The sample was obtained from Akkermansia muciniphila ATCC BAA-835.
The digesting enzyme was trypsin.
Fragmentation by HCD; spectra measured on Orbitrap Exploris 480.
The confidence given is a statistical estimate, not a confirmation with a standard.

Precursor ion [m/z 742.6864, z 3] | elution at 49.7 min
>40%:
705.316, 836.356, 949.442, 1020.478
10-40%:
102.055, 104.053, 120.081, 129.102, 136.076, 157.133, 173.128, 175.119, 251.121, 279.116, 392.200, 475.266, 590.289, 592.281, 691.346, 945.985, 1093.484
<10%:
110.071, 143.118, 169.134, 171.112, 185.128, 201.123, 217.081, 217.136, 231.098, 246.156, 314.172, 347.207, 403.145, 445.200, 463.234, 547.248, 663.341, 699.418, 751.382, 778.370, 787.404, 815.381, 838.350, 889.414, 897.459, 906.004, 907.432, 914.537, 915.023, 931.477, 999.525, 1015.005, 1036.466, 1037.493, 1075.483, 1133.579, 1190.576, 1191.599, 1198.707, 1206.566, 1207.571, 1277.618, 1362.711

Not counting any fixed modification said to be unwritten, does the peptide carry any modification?
No modification to report.

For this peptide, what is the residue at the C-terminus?
R, that is, arginine.

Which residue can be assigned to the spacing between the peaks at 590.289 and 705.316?
They sit 115.027 apart, and that matches aspartate (D) (residue mass 115.027).

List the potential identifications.
MFLAEVSEEGLALMDDQTAR (prob. 0.99)

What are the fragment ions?
m/z 102.055: imm E
m/z 104.053: imm M
m/z 120.081: imm F
m/z 143.118: internal GL-CO
m/z 157.133: internal LA-CO
m/z 171.112: internal GL
m/z 175.119: y1
m/z 185.128: internal LA
m/z 217.081: internal SE
m/z 246.156: y2
m/z 251.121: a2
m/z 279.116: b2
m/z 314.172: internal LAE
m/z 347.207: y3
m/z 392.200: b3
m/z 403.145: internal SEEG
m/z 463.234: b4
m/z 475.266: y4
m/z 590.289: y5
m/z 592.281: b5
m/z 691.346: b6
m/z 705.316: y6
m/z 778.370: b7
m/z 836.356: y7
m/z 889.414: b8-H2O
m/z 907.432: b8
m/z 949.442: y8
m/z 1020.478: y9
m/z 1036.466: b9
m/z 1075.483: b10-H2O
m/z 1093.484: b10
m/z 1190.576: y11
m/z 1206.566: b11
m/z 1207.571: b11 M+1
m/z 1277.618: b12

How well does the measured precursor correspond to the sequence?
Using the theoretical m/z of 742.6854, one obtains an error of +1.3 ppm.

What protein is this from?
Uncharacterized protein (Amuc_1129, B2UR70), residues 204 to 223.